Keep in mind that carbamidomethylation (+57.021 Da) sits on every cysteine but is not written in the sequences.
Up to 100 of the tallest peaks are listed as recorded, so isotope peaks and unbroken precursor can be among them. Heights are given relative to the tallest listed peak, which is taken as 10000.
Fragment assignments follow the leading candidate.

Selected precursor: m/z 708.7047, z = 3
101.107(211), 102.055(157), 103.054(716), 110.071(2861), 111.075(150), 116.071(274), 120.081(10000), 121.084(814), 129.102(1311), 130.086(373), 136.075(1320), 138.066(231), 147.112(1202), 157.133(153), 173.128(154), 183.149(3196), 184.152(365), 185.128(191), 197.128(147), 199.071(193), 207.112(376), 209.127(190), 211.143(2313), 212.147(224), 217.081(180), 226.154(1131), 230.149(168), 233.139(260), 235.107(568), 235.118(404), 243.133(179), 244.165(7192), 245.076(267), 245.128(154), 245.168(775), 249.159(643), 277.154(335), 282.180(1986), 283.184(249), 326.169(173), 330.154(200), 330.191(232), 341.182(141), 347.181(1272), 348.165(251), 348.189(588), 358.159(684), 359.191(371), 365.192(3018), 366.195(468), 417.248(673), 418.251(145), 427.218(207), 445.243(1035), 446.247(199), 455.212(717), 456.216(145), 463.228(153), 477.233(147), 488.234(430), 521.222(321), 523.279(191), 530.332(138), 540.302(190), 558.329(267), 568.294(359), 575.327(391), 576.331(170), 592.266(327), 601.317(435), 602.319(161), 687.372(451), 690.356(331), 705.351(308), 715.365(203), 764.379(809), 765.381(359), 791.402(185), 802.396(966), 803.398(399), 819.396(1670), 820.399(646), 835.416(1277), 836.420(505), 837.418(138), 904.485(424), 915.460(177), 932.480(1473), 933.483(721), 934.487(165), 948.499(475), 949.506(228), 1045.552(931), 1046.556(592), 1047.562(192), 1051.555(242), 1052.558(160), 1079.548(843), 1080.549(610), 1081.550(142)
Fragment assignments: 101.107 -> imm K; 102.055 -> imm E; 110.071 -> imm H; 111.075 -> imm H 13C; 120.081 -> imm F; 121.084 -> imm F 13C; 129.102 -> y1-H2O; 130.086 -> y1-NH3; 136.075 -> imm Y; 147.112 -> y1; 157.133 -> internal LA-CO; 183.149 -> internal PL-CO; 184.152 -> internal PL-CO 13C; 185.128 -> internal LA; 207.112 -> internal AY-CO; 211.143 -> internal PL; 212.147 -> internal PL 13C; 217.081 -> internal N[+0.9840]E-CO; 226.154 -> y2-H2O; 235.107 -> internal AY; 235.118 -> internal HP; 243.133 -> internal EL; 244.165 -> y2; 245.076 -> internal N[+0.9840]E; 245.128 -> internal FP; 245.168 -> y2 13C; 249.159 -> internal YI-CO; 277.154 -> internal YI; 282.180 -> internal PLA; 283.184 -> internal PLA 13C; 326.169 -> internal PLN[+0.9840]; 341.182 -> y3-H2O; 347.181 -> b3-H2O; 348.165 -> b3-NH3; 348.189 -> internal LAY; 358.159 -> internal LN[+0.9840]E; 359.191 -> y3; 365.192 -> b3; 366.195 -> b3 13C; 445.243 -> internal PLAY; 446.247 -> internal PLAY 13C; 455.212 -> internal PLN[+0.9840]E; 456.216 -> internal PLN[+0.9840]E 13C; 463.228 -> internal HPLN[+0.9840]; 477.233 -> internal AYIE; 488.234 -> y4; 521.222 -> internal YIED; 523.279 -> y9^2; 558.329 -> internal PLAYI; 568.294 -> internal PLN[+0.9840]EL; 575.327 -> b5; 576.331 -> b5 13C; 601.317 -> y5; 602.319 -> y5 13C; 687.372 -> internal PLAYIE; 690.356 -> b6; 715.365 -> internal PLN[+0.9840]ELF; 764.379 -> y6; 765.381 -> y6 13C; 791.402 -> a7; 819.396 -> b7; 820.399 -> b7 13C; 835.416 -> y7; 836.420 -> y7 13C; 837.418 -> y7 13C2; 904.485 -> a8; 915.460 -> b8-NH3; 932.480 -> b8; 933.483 -> b8 13C; 934.487 -> b8 13C2; 948.499 -> y8; 949.506 -> y8 13C; 1045.552 -> y9; 1046.556 -> y9 13C; 1047.562 -> y9 13C2; 1051.555 -> a9; 1052.558 -> a9 13C; 1079.548 -> b9; 1080.549 -> b9 13C; 1081.550 -> b9 13C2
Proposed peptides: {"NLHPLN[+0.9840]ELFPLAYIEDPK": "99%"}
Calculated mass: 2123.0939 Da
Error: -0.8 ppm
Bond coverage: 14 of 17
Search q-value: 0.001
Neutral mass: 2123.092 Da

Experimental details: The sample analysed here came from Rattus norvegicus. Conditions of this sample: method: nanoLC-MS/MS, data-dependent acquisition, label-free. Enzymatic digestion was performed using trypsin.